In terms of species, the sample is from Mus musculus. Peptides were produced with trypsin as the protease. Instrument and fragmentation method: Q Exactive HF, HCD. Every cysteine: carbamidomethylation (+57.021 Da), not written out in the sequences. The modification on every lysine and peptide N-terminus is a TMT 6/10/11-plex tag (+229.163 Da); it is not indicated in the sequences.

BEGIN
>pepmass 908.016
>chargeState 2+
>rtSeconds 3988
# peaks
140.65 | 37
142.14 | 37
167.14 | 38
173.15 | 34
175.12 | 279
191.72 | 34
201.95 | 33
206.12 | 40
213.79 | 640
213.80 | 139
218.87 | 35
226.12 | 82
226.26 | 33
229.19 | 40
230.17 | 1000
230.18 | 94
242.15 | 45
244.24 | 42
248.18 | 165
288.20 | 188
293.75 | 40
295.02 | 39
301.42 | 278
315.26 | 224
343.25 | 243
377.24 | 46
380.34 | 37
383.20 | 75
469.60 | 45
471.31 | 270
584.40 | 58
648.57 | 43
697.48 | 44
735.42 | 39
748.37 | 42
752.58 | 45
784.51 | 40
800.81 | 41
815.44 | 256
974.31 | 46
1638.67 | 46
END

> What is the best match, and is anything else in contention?
IQIISTDSAVASPQR
Estimated confidence: very high, 99%
Competing matches: none in contention

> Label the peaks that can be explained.
y1 = 175.12, y8 = 815.44, b1 = 343.25, b2 = 471.31, b3 = 584.40, b4 = 697.48, b5 = 784.51, y3-NH3 = 383.20, a1 = 315.26, int AVA = 242.15, intact tag = 230.17

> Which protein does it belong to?
Nuclear receptor subfamily 2 group C member 2 (Nr2c2, P49117), residues 8 to 22.

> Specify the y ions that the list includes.
y1 and y8.

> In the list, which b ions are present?
b1, b2, b3, b4 and b5.